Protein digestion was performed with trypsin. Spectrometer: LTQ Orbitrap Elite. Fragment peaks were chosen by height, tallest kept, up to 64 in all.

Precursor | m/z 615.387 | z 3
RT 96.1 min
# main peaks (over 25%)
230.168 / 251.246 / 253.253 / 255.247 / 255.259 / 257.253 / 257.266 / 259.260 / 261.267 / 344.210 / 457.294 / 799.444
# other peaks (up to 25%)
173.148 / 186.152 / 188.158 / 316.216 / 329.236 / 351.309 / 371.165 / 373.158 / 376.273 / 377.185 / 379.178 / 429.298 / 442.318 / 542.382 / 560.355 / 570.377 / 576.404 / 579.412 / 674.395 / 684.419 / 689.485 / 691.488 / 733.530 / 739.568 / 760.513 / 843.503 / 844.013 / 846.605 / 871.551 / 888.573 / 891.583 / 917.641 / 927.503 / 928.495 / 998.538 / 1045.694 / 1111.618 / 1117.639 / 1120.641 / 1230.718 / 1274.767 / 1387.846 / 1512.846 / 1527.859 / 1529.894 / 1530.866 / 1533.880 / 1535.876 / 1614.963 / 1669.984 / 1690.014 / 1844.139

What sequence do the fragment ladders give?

At charge 3+, a precursor m/z of 615.387 gives a neutral mass of 1843.139 Da.

Stepping through the y ions from the C-terminus, beginning from water plus a proton (19.018):
y1 376.273: +357.255 = K(+229.16)
y2 733.530: +357.257 = K(+229.16)
y3 846.605: +113.075 = L/I
y4 917.641: +71.036 = A
y5 1045.694: +128.053 = Q
y7 1274.767: +229.073 = possibly D + N
y8 1387.846: +113.079 = L/I
Remaining mass between the last y ion and MH+: 456.30 = possibly A + R, or L/I + N, or Q + V, after taking off the terminal +229.16

b series, reading in from the N-terminus, initial value a proton (1.007):
b1 344.210: +343.203 = N with the terminal +229.16
b2 457.294: +113.084 = L/I
b3 570.377: +113.083 = L/I
b4 684.419: +114.042 = N
b5 799.444: +115.025 = D
b6 927.503: +128.059 = Q
b7 998.538: +71.035 = A
b8 1111.618: +113.080 = L/I
Remainder from the last b ion to MH+ minus water: 714.52 = maybe K(+229.16) + K(+229.16)

The spectrum is assigned to [+229.1629]-NIINDQALK[+229.1629]K[+229.1629], calculated mass 1843.150 Da. These steps cannot tell L from I.

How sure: very strong, 99%
What each peak is: 230.17: whole tag; 316.22: a1; 344.21: b1; 376.27: y1; 429.30: a2; 457.29: b2; 542.38: a3; 570.38: b3; 684.42: b4; 733.53: y2; 799.44: b5; 846.61: y3; 917.64: y4; 927.50: b6; 998.54: b7; 1045.69: y5; 1111.62: b8; 1274.77: y7; 1387.85: y8; 1844.14: prec